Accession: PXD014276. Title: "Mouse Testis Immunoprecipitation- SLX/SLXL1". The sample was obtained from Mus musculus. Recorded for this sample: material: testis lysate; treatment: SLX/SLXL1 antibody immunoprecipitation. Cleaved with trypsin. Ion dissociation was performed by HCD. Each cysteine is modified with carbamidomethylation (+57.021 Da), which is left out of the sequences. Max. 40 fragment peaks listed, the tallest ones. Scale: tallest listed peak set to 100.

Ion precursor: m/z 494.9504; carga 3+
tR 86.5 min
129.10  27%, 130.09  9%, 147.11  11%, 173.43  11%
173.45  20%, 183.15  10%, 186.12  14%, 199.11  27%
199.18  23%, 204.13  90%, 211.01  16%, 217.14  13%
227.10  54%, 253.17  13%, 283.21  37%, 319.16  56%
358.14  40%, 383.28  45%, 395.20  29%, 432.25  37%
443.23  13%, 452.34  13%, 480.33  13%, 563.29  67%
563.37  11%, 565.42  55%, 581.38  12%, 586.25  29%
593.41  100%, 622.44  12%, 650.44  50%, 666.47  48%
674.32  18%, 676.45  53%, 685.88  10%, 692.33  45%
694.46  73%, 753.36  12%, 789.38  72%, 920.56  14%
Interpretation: ILRPLTPEMIDGK 99%
PTMs: none
Molecular formula: C66H115N17O19S
Theoretical neutral mass: 1481.8276 Da
Explained intensity: 82%
Source protein: CDK5 regulatory subunit-associated protein 2 (Cdk5rap2, Q8K389)
Residues: 1190-1202
Order not shown by the fragments: I1-R3
Ions assigned: 129.10 y1-H2O, 130.09 y1-NH3, 147.11 y1, 186.12 y2-H2O, 199.11 internal TP, 199.18 a2, 204.13 y2, 227.10 internal PE, 319.16 y3, 358.14 internal PEM, 383.28 b3, 395.20 y7²⁺, 432.25 y4, 452.34 a4, 480.33 b4, 563.29 y5, 565.42 a5, 586.25 internal PEMID, 593.41 b5, 666.47 a6, 674.32 y6-H2O, 676.45 b6-H2O, 692.33 y6, 694.46 b6, 789.38 y7, 920.56 b8